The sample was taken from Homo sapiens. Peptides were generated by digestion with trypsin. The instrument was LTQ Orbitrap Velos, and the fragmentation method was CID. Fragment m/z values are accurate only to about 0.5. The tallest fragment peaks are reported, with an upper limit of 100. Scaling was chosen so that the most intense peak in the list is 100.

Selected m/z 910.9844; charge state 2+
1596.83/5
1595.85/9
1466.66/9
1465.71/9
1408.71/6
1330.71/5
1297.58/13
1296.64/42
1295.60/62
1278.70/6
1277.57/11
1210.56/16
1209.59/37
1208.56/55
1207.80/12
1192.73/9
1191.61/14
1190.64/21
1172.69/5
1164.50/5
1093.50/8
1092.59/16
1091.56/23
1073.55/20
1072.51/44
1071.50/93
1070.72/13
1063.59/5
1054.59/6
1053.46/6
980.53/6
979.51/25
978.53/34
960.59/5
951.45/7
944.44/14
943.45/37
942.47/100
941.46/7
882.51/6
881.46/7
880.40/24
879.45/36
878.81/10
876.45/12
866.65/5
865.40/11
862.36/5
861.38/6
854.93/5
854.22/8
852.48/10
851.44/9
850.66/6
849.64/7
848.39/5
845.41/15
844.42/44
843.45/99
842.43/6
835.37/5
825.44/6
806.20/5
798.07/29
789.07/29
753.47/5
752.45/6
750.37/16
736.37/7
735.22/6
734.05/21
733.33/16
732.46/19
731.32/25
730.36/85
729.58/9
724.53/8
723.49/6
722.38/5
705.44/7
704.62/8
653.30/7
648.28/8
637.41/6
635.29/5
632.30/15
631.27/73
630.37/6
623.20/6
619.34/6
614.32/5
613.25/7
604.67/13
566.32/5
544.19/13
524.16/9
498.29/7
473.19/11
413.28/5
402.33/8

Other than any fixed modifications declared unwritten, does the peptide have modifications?
Yes. To be listed: carbamidomethylation on C15 and a heavy SILAC label on R17.

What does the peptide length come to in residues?
The peptide has 17 residues.

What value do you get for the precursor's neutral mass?
1819.954 Da [(m/z − 1.00728) × 2].

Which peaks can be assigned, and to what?
- 473.19: y4
- 544.19: y5 +A
- 631.27: y6 +S
- 730.36: y7 +V
- 843.45: y8 +I
- 942.47: y9 +V
- 1071.50: y10 +E
- 1208.56: y11 +H
- 1295.60: y12 +S
- 648.28: y12++
- 1408.71: y13 +L
- 1465.71: y14 +G
- 798.07: y15++ +E
- 413.28: b4
- 750.37: b7 +LSH
- 879.45: b8 +E
- 978.53: b9 +V
- 1091.56: b10 +I
- 1190.64: b11 +V
- 825.44: y8-H2O
- 1053.46: y10-H2O
- 861.38: b8-H2O
- 960.59: b9-H2O
- 1172.69: b11-H2O
- 1330.71: b13-H2O
- 498.29: a5
- 722.38: a7
- 851.44: a8
- 1063.59: a10
- 1277.57: y12-H2O or b12
- 632.30: y6 M+1
- 731.32: y7 M+1
- 844.42: y8 M+1
- 880.40: b8 M+1
- 943.45: y9 M+1
- 979.51: b9 M+1
- 1072.51: y10 M+1
- 1092.59: b10 M+1
- 1191.61: b11 M+1
- 1209.59: y11 M+1
- 1296.64: y12 M+1
- 1466.66: y14 M+1

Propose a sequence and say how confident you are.
LIEGLSHEVIVSAAC(cam)GR(+10) (almost certain)

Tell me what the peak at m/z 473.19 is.
The peak at m/z 473.19 comes from y4, that is, the last 4 residues (ACGR), charge 1+.

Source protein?
Protein RCC2 (RCC2, Q9P258), residues 195 to 211.

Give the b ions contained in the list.
b4, b7, b8, b9, b10 and b11.